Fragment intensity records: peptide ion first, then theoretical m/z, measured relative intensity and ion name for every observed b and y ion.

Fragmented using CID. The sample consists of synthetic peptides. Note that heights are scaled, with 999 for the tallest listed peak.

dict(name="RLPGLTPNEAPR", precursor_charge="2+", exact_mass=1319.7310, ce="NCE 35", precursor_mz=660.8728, peaks=[(270.192, 89, "b2"), (272.172, 89, "y2"), (342.177, 30, "y6^2+"), (343.209, 686, "y3"), (424.267, 30, "b4"), (472.251, 45, "y4"), (489.772, 60, "b9^2+"), (526.280, 134, "y10^2+"), (537.351, 104, "b5"), (582.822, 45, "y11^2+"), (586.294, 45, "y5"), (638.398, 671, "b6"), (683.347, 239, "y6"), (784.395, 119, "y7"), (849.494, 104, "b8"), (897.479, 45, "y8"), (954.500, 75, "y9"), (978.537, 999, "b9"), (1049.574, 447, "b10"), (1051.553, 790, "y10"), (1146.627, 134, "b11"), (1164.637, 343, "y11")])

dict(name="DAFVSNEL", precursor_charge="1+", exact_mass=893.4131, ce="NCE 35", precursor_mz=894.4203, peaks=[(334.140, 50, "b3"), (375.187, 20, "y3"), (433.208, 80, "b4"), (462.219, 100, "y4"), (520.240, 70, "b5"), (561.288, 200, "y5"), (634.283, 90, "b6"), (708.356, 160, "y6"), (763.326, 999, "b7"), (779.393, 50, "y7")])

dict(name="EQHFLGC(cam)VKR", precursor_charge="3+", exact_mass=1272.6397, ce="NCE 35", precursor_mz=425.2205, peaks=[(310.171, 400, "y5^2+"), (366.713, 400, "y6^2+"), (440.247, 999, "y7^2+"), (508.777, 999, "y8^2+")])

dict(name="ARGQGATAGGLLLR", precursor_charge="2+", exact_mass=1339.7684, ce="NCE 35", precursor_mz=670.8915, peaks=[(228.146, 118, "b2"), (285.167, 59, "b3"), (288.203, 59, "y2"), (385.699, 39, "b9^2+"), (400.753, 20, "y8^2+"), (401.287, 78, "y3"), (413.226, 78, "b4"), (414.210, 20, "b10^2+"), (436.272, 39, "y9^2+"), (470.247, 118, "b5"), (514.371, 59, "y4"), (527.294, 39, "b12^2+"), (528.812, 20, "y11^2+"), (541.284, 78, "b6"), (557.322, 39, "y12^2+"), (571.393, 118, "y5"), (628.414, 470, "y6"), (635.373, 118, "y13^2+"), (642.332, 137, "b7"), (699.451, 353, "y7"), (713.369, 78, "b8"), (770.390, 59, "b9"), (800.499, 529, "y8"), (827.412, 215, "b10"), (871.536, 235, "y9"), (928.557, 646, "y10"), (940.496, 490, "b11"), (1053.580, 529, "b12"), (1056.616, 118, "y11"), (1113.637, 999, "y12"), (1166.664, 705, "b13")])

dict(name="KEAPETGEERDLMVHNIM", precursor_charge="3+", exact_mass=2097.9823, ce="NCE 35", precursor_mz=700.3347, peaks=[(329.182, 10, "b3"), (514.244, 50, "y4"), (555.277, 20, "b5"), (613.313, 999, "y5"), (621.784, 30, "b11^2+"), (629.308, 50, "y10^2+"), (656.325, 20, "b6"), (678.326, 30, "b12^2+"), (744.353, 60, "y6"), (772.863, 30, "y13^2+"), (793.380, 200, "b14^2+"), (842.389, 40, "b8"), (857.437, 10, "y7"), (861.909, 180, "b15^2+"), (885.911, 120, "y15^2+"), (918.931, 80, "b16^2+"), (921.430, 150, "y16^2+"), (985.951, 230, "y17^2+")])

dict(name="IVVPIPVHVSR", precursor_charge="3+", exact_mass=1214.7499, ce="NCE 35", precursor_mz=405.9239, peaks=[(213.160, 170, "b2"), (312.228, 100, "b3"), (347.703, 30, "y6^2+"), (452.772, 599, "y8^2+"), (502.306, 999, "y9^2+"), (551.840, 40, "y10^2+"), (694.399, 50, "y6")])

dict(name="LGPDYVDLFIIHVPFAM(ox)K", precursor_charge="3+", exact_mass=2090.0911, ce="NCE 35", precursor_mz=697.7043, peaks=[(536.305, 77, "y9^2+"), (546.256, 154, "b5"), (609.307, 384, "y5"), (666.381, 154, "y11^2+"), (708.375, 154, "y6"), (723.894, 231, "y12^2+"), (741.903, 231, "b13^2+"), (773.429, 999, "y13^2+"), (845.434, 154, "y7"), (854.960, 922, "y14^2+"), (912.474, 384, "y15^2+"), (961.000, 692, "y16^2+"), (989.511, 845, "y17^2+")])